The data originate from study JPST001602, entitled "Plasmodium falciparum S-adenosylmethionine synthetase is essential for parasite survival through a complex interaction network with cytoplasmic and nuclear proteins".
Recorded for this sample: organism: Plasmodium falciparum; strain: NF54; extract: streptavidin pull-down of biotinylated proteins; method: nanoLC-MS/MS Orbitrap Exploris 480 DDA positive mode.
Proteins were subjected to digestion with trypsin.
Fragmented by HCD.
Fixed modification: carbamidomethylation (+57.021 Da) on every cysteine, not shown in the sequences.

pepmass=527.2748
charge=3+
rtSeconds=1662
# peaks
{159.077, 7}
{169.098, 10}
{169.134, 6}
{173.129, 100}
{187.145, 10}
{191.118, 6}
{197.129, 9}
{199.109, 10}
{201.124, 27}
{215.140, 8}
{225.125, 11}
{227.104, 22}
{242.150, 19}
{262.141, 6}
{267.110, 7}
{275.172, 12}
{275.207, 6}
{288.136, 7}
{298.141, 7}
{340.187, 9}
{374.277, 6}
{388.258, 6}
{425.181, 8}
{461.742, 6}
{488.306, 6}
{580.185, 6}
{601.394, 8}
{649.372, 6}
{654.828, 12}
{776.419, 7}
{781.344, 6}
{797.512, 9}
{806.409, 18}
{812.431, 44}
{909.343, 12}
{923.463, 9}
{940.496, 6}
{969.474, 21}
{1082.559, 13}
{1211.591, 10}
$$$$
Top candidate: SIAPELYGMDEVKK
Certainty: almost certain
Mods: none
Monoisotopic mass: 1578.7963 Da
Precursor error: +3.9 ppm
Bonds covered: 8 of 13
Measured neutral mass: 1578.803 Da
Stretches of unproven order: S1-I2, G8-E11
Labelled peaks:
275.207,y2 +KK
374.277,y3 +V
806.409,y7
969.474,y8 +Y
1082.559,y9 +L
1211.591,y10 +E
654.828,y11++ +P
201.124,b2 +SI
173.129,a2
169.098,AP internal
199.109,PE-CO internal
227.104,PE internal
298.141,APE internal
340.187,PEL internal
Probably mixed in: LQYNFIGAK (2+), giving b2 242.150, y3 275.172, y4 388.258, y6 649.372, y7 812.431, y8 940.496